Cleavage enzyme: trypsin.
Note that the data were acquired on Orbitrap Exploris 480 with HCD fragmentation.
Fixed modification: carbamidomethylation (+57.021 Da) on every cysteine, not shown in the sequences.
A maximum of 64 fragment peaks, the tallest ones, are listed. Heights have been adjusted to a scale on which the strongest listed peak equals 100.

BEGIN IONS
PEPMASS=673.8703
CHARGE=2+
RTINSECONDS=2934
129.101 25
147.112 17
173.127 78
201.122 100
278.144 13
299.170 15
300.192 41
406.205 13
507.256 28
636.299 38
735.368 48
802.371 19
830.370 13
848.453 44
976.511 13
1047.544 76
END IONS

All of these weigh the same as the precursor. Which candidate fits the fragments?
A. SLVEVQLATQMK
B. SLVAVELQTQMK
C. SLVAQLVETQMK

Answer: C

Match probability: 0.99
Fragment annotation: b2 (201.122), a2 (173.127), y9 (1047.544), y6 (735.368), y7 (848.453), b3 (300.192), y5 (636.299), y4 (507.256), y1-H2O (129.101), y1 (147.112), int(VAQ) (299.170), y8 (976.511)